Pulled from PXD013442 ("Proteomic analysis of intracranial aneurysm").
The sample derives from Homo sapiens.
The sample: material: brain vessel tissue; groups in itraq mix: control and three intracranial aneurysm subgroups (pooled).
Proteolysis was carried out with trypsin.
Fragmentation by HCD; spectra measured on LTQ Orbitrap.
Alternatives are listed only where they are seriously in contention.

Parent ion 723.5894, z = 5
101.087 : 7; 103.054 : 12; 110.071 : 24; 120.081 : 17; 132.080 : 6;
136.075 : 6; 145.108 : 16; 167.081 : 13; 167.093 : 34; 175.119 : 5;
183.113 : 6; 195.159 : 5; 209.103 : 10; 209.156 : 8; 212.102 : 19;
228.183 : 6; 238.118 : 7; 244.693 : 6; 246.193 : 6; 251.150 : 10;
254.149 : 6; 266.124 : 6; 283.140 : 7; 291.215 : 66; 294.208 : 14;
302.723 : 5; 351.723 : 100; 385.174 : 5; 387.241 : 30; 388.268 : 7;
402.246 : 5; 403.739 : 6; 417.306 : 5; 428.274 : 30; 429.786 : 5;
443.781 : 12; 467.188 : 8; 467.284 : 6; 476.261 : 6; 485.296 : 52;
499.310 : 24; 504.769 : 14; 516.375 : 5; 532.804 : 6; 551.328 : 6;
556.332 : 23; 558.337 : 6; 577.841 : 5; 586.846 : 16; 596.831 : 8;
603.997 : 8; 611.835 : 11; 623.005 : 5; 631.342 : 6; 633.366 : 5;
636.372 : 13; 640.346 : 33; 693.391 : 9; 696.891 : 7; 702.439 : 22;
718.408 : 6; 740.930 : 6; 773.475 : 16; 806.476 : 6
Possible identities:
1. (itraq4)-K(itraq4)VADALTNAVAHVDDMPNALSALSDLHAH(cam)K(itraq4), toss-up, 45%
2. (itraq4)-K(itraq4)VADALTNAVAHVDDMPNALSALSDLH(cam)AHK(itraq4), long shot, 25%
These differ only in where the modification sits.
Measured neutral mass: 3612.911 Da
Ion assignments, assuming the first:
101.087 : 7 (unassigned); 103.054 : 12 (unassigned); 110.071 : 24 (imm(H)); 120.081 : 17 (unassigned); 132.080 : 6 (unassigned);
136.075 : 6 (unassigned); 145.108 : 16 (tag ion); 167.081 : 13 (unassigned); 167.093 : 34 (unassigned); 175.119 : 5 (unassigned);
183.113 : 6 (unassigned); 195.159 : 5 (unassigned); 209.103 : 10 (internal-AH); 209.156 : 8 (b(1)++); 212.102 : 19 (internal-PN);
228.183 : 6 (unassigned); 238.118 : 7 (unassigned); 244.693 : 6 (unassigned); 246.193 : 6 (unassigned); 251.150 : 10 (internal-LH);
254.149 : 6 (unassigned); 266.124 : 6 (internal-AH(cam)); 283.140 : 7 (internal-PNA); 291.215 : 66 (y(1)+); 294.208 : 14 (b(3)++);
302.723 : 5 (unassigned); 351.723 : 100 (b(4)++); 385.174 : 5 (unassigned); 387.241 : 30 (b(5)++); 388.268 : 7 (unassigned);
402.246 : 5 (unassigned); 403.739 : 6 (y(5)++); 417.306 : 5 (b(1)+); 428.274 : 30 (unassigned); 429.786 : 5 (unassigned);
443.781 : 12 (b(6)++); 467.188 : 8 (internal-HVDD); 467.284 : 6 (y(2)-H2O+); 476.261 : 6 (unassigned); 485.296 : 52 (y(2)+);
499.310 : 24 (unassigned); 504.769 : 14 (y(7)++); 516.375 : 5 (b(2)+); 532.804 : 6 (unassigned); 551.328 : 6 (b(8)++);
556.332 : 23 (y(3)+); 558.337 : 6 (unassigned); 577.841 : 5 (b(9)-H2O++); 586.846 : 16 (b(9)++); 596.831 : 8 (y(9)++);
603.997 : 8 (unassigned); 611.835 : 11 (unassigned); 623.005 : 5 (unassigned); 631.342 : 6 (y(10)-H2O++); 633.366 : 5 (unassigned);
636.372 : 13 (unassigned); 640.346 : 33 (y(10)++); 693.391 : 9 (y(4)+); 696.891 : 7 (y(11)++); 702.439 : 22 (b(4)+);
718.408 : 6 (unassigned); 740.930 : 6 (unassigned); 773.475 : 16 (b(5)+); 806.476 : 6 (y(5)+)